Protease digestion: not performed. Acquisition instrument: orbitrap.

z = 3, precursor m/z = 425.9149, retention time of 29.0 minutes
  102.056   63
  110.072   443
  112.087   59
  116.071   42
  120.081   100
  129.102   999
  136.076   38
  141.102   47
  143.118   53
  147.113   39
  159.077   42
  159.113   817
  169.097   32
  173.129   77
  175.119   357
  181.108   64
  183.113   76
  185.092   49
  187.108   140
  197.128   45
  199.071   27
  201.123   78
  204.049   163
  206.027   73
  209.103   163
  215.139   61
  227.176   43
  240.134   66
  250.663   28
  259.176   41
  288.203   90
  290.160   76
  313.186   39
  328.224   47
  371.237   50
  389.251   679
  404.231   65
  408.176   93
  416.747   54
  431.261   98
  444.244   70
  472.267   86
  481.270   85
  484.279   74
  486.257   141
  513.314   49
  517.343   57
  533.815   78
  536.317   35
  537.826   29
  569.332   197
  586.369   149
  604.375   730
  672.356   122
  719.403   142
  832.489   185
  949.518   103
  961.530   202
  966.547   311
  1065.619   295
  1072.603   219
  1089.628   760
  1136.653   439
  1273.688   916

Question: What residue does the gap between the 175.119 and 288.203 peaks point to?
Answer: The gap equals 113.084 and corresponds to leucine or isoleucine (L/I), which has a residue mass of 113.084.

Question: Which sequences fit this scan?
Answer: SVKELDSKTIR (confidence 99%)

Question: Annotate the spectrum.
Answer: 102.056: imm E; 112.087: imm R-NH3; 159.113: a2+; 169.097: b2-H2O+; 175.119: y1+; 187.108: b2+; 197.128: int. TI-H2O; 215.139: int. TI; 250.663: y4-NH3++; 259.176: y4++; 288.203: y2+; 371.237: y3-H2O+; 389.251: y3+; 416.747: y7++; 444.244: b4+; 472.267: y8-H2O++; 481.270: y8++; 486.257: b9-NH3++; 517.343: y4+; 536.317: y9-H2O++; 586.369: y5-H2O+; 604.375: y5+; 672.356: b6+; 719.403: y6+; 832.489: y7+; 961.530: y8+; 1072.603: y9-NH3+; 1089.628: y9+